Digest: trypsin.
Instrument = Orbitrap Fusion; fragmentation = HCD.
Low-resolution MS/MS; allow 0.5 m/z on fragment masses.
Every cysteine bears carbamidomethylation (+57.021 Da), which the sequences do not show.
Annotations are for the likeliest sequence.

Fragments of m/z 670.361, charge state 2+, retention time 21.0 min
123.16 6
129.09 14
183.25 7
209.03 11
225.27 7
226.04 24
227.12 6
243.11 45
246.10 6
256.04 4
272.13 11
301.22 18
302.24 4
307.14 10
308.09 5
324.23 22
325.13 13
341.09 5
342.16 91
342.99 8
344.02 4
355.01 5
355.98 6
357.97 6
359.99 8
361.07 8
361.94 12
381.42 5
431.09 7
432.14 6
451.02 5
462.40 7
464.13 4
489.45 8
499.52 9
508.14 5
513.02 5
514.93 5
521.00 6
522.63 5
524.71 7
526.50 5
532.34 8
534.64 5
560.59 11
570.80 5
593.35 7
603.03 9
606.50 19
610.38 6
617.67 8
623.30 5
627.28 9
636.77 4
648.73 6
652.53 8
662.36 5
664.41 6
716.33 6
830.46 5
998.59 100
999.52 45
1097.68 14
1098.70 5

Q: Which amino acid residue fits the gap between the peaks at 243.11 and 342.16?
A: For a gap of 99.05, the match is valine (V), with residue mass 99.07.

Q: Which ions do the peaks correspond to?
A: 129.09 (y1-H2O) | 225.27 (b2-H2O) | 226.04 (b2-NH3) | 243.11 (b2) | 324.23 (b3-H2O) | 342.16 (b3) | 532.34 (y4) | 603.03 (y5) | 606.50 (b6-NH3) | 623.30 (b6) | 830.46 (y7) | 998.59 (y9) | 999.52 (y9 isotope) | 1097.68 (y10) | 1098.70 (y10 isotope)

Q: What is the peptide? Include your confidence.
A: {"NKVPALNACPQK": "high"}